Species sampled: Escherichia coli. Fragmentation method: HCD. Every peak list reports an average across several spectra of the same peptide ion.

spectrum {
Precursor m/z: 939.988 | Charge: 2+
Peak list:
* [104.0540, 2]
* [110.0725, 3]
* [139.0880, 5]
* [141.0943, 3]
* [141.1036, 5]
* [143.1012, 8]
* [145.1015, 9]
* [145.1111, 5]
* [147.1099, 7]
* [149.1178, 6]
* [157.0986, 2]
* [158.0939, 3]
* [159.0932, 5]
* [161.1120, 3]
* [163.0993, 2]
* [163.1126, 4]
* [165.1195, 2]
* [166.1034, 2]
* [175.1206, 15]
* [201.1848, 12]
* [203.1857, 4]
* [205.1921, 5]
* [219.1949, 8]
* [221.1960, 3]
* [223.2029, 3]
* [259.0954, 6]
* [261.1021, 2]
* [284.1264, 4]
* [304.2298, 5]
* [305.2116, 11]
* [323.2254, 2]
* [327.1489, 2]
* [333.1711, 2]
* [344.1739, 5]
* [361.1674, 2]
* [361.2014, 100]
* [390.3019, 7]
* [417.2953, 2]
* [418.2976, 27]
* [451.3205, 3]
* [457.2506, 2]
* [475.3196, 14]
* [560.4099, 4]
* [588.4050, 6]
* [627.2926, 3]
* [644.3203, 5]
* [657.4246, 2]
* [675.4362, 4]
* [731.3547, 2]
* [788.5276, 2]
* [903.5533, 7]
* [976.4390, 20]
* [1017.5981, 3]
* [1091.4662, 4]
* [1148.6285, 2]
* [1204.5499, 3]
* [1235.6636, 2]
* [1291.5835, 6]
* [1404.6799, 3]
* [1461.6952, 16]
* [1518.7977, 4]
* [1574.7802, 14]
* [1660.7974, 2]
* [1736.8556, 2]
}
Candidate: [iTRAQ8plex]-IGLSLDGGMSPADWR
Estimated probability: 99%
Alternatives: n/a
Modified residues: an iTRAQ 8-plex tag on the N-terminus | Theoretical neutral mass: 1877.9612 Da | Bonds covered: 11 of 14
Peak identities: 175.1206 -> y1 +R; 361.2014 -> y2 +W; 644.3203 -> y5 +PAD; 731.3547 -> y6 +S; 976.4390 -> y9 +GGM; 1091.4662 -> y10 +D; 1204.5499 -> y11 +L; 1291.5835 -> y12 +S; 1404.6799 -> y13 +L; 1461.6952 -> y14 +G; 418.2976 -> b1 +[iTRAQ8plex]-I; 475.3196 -> b2 +G; 588.4050 -> b3 +L; 675.4362 -> b4 +S; 788.5276 -> b5 +L; 903.5533 -> b6 +D; 1017.5981 -> b8 +GG; 1148.6285 -> b9 +M; 1235.6636 -> b10 +S; 1518.7977 -> b13 +PAD; 158.0939 -> y1-NH3; 344.1739 -> y2-NH3; 627.2926 -> y5-NH3; 657.4246 -> b4-H2O; 390.3019 -> a1; 560.4099 -> a3; 284.1264 -> internal-PAD; 104.0540 -> M immonium; 159.0932 -> W immonium; 305.2116 -> intact tag